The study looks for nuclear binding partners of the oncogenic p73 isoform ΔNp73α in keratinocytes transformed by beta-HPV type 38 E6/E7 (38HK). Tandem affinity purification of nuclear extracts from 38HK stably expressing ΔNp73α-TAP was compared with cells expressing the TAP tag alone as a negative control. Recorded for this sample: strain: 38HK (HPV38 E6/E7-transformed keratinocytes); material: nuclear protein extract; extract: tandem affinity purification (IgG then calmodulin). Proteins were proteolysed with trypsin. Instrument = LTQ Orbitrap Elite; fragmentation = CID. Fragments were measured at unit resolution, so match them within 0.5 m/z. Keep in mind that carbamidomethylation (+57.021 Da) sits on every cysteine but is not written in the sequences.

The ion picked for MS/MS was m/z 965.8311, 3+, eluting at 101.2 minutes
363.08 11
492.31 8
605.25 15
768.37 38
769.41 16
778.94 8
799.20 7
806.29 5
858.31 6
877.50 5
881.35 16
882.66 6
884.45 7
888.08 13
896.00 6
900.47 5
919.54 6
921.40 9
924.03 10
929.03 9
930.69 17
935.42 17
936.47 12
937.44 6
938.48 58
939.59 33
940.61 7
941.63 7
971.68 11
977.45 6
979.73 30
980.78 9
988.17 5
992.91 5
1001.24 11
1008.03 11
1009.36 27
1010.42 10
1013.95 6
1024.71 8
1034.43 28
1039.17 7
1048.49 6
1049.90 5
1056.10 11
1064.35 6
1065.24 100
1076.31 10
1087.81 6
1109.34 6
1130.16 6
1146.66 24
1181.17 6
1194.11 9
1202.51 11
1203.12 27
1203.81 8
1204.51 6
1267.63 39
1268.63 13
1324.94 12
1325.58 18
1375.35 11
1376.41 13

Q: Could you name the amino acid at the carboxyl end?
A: Lysine (K).

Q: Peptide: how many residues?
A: Peptide length = 27 residues.

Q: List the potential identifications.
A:
- DLSELGSVRTLLQGSGCLAGIYLEDTK (99%)

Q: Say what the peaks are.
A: 363.08: y3, 492.31: y4, 605.25: y5, 768.37: y6, 881.35: y7, 938.48: y8, 1009.36: y9, 806.29: y15++, 919.54: y17++, 1048.49: y19++, 778.94: b15++, 979.73: b19++, 1008.03: b20++, 1064.35: b21++, 1203.12: b23++, 1375.35: b26++, 921.40: y8-NH3, 935.42: b18-NH3++ or b18-H2O++, 1267.63: b24++ or b12-NH3, 1325.58: y25-NH3++ or y25-H2O++, 769.41: y6 isotope, 939.59: y8 isotope, 1010.42: y9 isotope

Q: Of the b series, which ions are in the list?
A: b15, b19, b20, b21, b23 and b26.

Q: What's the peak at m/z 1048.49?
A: The signal at m/z 1048.49 is annotated y19++: the last 19 residues (RTLLQGSGCLAGIYLEDTK), charge 2+.